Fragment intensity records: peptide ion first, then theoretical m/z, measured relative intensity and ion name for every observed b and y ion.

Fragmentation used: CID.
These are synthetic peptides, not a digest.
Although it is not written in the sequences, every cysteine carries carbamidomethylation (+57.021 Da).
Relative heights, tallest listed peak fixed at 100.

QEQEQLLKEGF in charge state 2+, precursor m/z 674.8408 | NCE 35
BEGIN PEAKS
223.108|4 y2
258.108|7 b2
297.168|2 y5^2
352.150|11 y3
353.710|1 y6^2
386.167|3 b3
480.245|100 y4
482.261|2 y8^2
499.269|4 b8^2
515.210|5 b4
546.290|6 y9^2
563.791|23 b9^2
592.301|44 b10^2
593.329|40 y5
643.268|11 b5
706.413|22 y6
756.352|10 b6
834.472|9 y7
869.436|32 b7
963.515|7 y8
997.531|13 b8
1091.573|6 y9
1126.574|3 b9
1183.595|2 b10
1220.616|1 y10
END PEAKS

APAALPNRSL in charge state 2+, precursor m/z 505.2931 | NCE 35
BEGIN PEAKS
169.097|4 b2
219.134|1 y2
240.134|11 b3
293.669|1 y5^2
311.171|11 b4
350.211|2 y6^2
375.235|1 y3
385.730|1 y7^2
396.230|21 b8^2
421.248|1 y8^2
424.255|45 b5
439.746|4 b9^2
469.775|21 y9^2
489.278|2 y4
521.308|1 b6
586.331|100 y5
635.351|1 b7
699.415|20 y6
770.452|11 y7
791.452|1 b8
841.489|9 y8
878.484|1 b9
938.542|1 y9
END PEAKS

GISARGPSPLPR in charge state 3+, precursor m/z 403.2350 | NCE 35
BEGIN PEAKS
136.589|1 y2^2
171.113|7 b2
175.119|1 y1
193.132|1 y3^2
241.658|3 y4^2
243.145|1 b5^2
258.145|1 b3
271.656|1 b6^2
272.172|1 y2
285.174|1 y5^2
320.182|1 b7^2
329.182|1 b4
333.700|1 y6^2
363.698|2 b8^2
385.256|3 y3
412.225|1 b9^2
440.262|1 y8^2
468.767|1 b10^2
475.780|4 y9^2
482.309|3 y4
485.283|1 b5
517.293|1 b11^2
519.296|100 y10^2
542.305|1 b6
569.341|1 y5
575.838|2 y11^2
639.357|1 b7
666.393|1 y6
723.415|1 y7
726.389|1 b8
950.553|1 y9
END PEAKS

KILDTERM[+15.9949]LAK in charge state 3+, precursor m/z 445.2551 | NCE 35
BEGIN PEAKS
147.113|5 y1
218.150|1 y2
235.652|1 b4^2
239.638|1 y4^2
242.186|1 b2
317.689|2 y5^2
331.234|2 y3
355.270|1 b3
382.210|1 y6^2
432.734|69 y7^2
470.297|12 b4
478.269|1 y4
490.247|5 y8^2
502.266|2 b8^2
546.790|65 y9^2
558.808|3 b9^2
571.345|27 b5
594.326|26 b10^2
603.332|100 y10^2
634.370|1 y5
700.388|1 b6
763.413|1 y6
864.461|1 y7
979.488|1 y8
END PEAKS